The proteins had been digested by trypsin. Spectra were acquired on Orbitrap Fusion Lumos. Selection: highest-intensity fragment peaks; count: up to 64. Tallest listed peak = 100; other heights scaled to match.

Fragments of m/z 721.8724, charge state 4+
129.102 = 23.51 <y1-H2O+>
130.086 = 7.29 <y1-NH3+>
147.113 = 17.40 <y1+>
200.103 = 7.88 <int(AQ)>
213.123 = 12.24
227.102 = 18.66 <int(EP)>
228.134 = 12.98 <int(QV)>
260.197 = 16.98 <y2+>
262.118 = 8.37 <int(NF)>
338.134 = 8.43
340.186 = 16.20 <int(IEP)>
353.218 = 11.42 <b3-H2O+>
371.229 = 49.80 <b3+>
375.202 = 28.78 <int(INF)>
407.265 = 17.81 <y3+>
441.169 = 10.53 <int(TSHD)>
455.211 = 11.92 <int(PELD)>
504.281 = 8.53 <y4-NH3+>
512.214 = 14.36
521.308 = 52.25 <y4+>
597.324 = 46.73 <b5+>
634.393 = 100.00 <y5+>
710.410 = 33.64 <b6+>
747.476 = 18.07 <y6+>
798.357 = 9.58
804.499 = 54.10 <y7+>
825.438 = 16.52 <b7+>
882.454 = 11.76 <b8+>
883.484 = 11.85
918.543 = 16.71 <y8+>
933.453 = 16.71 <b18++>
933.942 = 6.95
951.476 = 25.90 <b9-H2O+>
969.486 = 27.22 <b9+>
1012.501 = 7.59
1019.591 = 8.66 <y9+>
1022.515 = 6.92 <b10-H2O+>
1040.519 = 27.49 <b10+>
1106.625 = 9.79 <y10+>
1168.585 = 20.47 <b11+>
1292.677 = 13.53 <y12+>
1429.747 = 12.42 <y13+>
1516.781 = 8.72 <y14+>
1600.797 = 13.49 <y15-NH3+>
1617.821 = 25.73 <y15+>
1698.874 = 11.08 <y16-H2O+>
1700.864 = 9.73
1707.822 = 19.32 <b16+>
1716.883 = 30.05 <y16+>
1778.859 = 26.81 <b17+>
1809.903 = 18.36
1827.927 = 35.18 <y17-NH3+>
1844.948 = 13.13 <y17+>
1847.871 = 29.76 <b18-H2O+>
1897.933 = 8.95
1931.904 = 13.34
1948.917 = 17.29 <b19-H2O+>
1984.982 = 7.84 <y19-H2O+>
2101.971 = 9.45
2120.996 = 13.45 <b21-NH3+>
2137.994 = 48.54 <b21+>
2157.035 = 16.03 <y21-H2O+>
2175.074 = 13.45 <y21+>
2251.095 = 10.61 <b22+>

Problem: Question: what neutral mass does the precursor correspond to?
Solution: A neutral mass of 2883.460 Da follows from (m/z − 1.00728) × 4.

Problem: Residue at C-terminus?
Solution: Lysine (K)

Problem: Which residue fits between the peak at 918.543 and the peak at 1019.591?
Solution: Measured gap 101.048 versus residue mass 101.048: a match to threonine (T).

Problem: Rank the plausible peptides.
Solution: {"KIEPELDGSAQVTSHDASTNGLINFIK": "99%"}

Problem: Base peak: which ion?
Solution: What appears at m/z 634.393 is y5+, namely the last 5 residues (INFIK), charge 1+.